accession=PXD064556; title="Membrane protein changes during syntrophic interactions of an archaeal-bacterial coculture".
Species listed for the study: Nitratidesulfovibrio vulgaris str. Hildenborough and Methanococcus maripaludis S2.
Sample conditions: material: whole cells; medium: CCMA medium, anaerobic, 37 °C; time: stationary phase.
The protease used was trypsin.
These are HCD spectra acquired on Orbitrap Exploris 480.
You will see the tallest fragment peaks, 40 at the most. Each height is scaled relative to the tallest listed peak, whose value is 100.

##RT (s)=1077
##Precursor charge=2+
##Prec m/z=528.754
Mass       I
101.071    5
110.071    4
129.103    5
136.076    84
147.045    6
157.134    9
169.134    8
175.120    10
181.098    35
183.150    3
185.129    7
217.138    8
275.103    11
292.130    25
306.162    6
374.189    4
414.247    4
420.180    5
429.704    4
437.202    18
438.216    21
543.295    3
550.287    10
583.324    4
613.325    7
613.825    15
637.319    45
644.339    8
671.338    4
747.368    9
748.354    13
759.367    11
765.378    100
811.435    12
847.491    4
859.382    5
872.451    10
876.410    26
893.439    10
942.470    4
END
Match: YQQSIMMR, almost certain
Modified residues: none
Theoretical neutral mass: 1055.4892 Da
Matched intensity: 68%
Backbone bonds with an ion: 7 of 7
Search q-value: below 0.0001
Taxon: Nitratidesulfovibrio vulgaris
Measured neutral mass: 1055.493 Da
Matched peaks: {"y1": 175.120, "y2": 306.162, "y3": 437.202, "y4": 550.287, "y5": 637.319, "y6": 765.378, "y7": 893.439, "b2": 292.130, "y6-H2O": 747.368, "y6-NH3": 748.354, "y6-H2O 2+": 374.189, "y7-NH3": 876.410, "y7-H2O 2+": 438.216, "b2-NH3": 275.103, "Q immonium": 101.071, "Y immonium": 136.076}